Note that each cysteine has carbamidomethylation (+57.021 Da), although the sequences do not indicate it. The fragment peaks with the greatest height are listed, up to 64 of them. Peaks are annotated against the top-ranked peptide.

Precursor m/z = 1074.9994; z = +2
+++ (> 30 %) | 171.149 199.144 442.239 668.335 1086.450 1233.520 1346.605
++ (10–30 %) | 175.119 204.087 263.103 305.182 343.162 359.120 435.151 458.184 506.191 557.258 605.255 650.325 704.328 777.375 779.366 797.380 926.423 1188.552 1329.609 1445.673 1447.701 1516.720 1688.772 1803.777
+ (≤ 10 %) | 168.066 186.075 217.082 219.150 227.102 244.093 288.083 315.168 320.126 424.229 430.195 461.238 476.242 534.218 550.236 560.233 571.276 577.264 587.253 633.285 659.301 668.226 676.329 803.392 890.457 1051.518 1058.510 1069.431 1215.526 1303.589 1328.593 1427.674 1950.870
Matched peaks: 305.182 = y3+ | 442.239 = y4+ | 571.276 = y5+ | 668.335 = y6+ | 797.380 = y7+ | 926.423 = y8+ | 1086.450 = y9+ | 1233.520 = y10+ | 1346.605 = y11+ | 1445.673 = y12+ | 1516.720 = y13+ | 1688.772 = y15+ | 1803.777 = y16+ | 1950.870 = y17+ | 199.144 = b2+ | 461.238 = b4+ | 633.285 = b6+ | 704.328 = b7+ | 803.392 = b8+ | 424.229 = y4-H2O+ | 650.325 = y6-H2O+ | 779.366 = y7-H2O+ | 1069.431 = y9-NH3+ | 1215.526 = y10-H2O+ | 1328.593 = y11-H2O+ | 1427.674 = y12-H2O+ | 171.149 = a2+ | 676.329 = a7+ | 227.102 = int. EP | 244.093 = int. GDA | 263.103 = int. FD | 288.083 = int. DGD | 320.126 = int. FDG | 343.162 = int. GDAV | 359.120 = int. DGDA | 435.151 = int. FDGD | 550.236 = int. LFCE
Matches:
#1 VVFDGDAVLFCEEPEHGTK | 99%
Mass error: +0.4 ppm | Intensity explained: 74% | Precursor neutral mass: 2147.984 Da

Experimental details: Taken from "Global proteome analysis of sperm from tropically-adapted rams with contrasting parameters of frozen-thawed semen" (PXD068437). In terms of species, the sample is from Ovis aries. Digestion of the proteins employed trypsin. The instrument used was Q Exactive Plus.